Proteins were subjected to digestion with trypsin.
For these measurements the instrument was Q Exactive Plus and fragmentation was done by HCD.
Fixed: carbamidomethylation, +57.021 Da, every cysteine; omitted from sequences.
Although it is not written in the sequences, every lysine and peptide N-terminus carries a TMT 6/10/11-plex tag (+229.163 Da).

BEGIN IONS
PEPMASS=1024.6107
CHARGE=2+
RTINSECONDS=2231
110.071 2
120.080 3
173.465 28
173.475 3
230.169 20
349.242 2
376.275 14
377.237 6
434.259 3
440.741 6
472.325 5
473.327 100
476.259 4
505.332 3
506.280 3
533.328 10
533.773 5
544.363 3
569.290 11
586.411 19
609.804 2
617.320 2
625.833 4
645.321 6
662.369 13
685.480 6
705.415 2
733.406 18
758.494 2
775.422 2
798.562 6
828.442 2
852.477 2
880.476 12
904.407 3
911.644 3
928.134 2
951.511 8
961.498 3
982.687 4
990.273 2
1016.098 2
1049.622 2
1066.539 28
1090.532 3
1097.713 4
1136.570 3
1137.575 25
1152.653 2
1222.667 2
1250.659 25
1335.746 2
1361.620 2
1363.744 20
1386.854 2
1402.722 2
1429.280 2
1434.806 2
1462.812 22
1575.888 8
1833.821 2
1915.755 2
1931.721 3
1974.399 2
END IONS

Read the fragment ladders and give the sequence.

Charge 2+ and m/z 1024.6107 put the neutral mass of the precursor at 2047.207 Da.

Beginning at water plus a proton (19.018), read the y ions from the C-terminus:
y1 376.275: +357.257 = K(+229.16)
y2 473.327: +97.052 = P
y3 586.411: +113.084 = L/I
y4 685.480: +99.069 = V
y5 798.562: +113.082 = L/I
y6 911.644: +113.082 = L/I
y7 982.687: +71.043 = A
y8 1097.713: +115.026 = D
y? 1386.854: +289.141 = residues left unassigned
Step from the last y ion to MH+: 661.36 = residues left unassigned

b ladder from the N-terminus, baseline proton = 1.007:
b1 377.237: +376.230 = F with the terminal +229.16
b2 434.259: +57.022 = G
b3 533.328: +99.069 = V
b4 662.369: +129.041 = E
b5 733.406: +71.037 = A
b6 880.476: +147.070 = F
b7 951.511: +71.035 = A
b8 1066.539: +115.028 = D
b9 1137.575: +71.036 = A
b10 1250.659: +113.084 = L/I
b11 1363.744: +113.085 = L/I
b12 1462.812: +99.068 = V
b13 1575.888: +113.076 = L/I
The last b ion falls 454.32 short of MH+ minus water, which corresponds to tentatively K(+229.16) + P, order unknown

The matched sequence, FGVEAFADALLVIPK, has a theoretical mass of 2047.212 Da. The ladders do not distinguish L from I.

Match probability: 99%
Fragment ions: y2 473.327 | b8 1066.539 | b10 1250.659 | b9 1137.575 | b12 1462.812 | tag ion 230.169 | b11 1363.744 | y3 586.411 | b5 733.406 | y1 376.275 | b4 662.369 | b6 880.476 | b3 533.328 | b13 1575.888 | b7 951.511 | y5 798.562 | y4 685.480 | b1 377.237 | y7 982.687 | y8 1097.713 | a3 505.332 | b2 434.259 | imm(F) 120.080 | y6 911.644 | y11 1386.854 | a1 349.242 | a6 852.477 | a5 705.415 | a10 1222.667 | a11 1335.746 | a12 1434.806 | parent-NH3^2 1016.098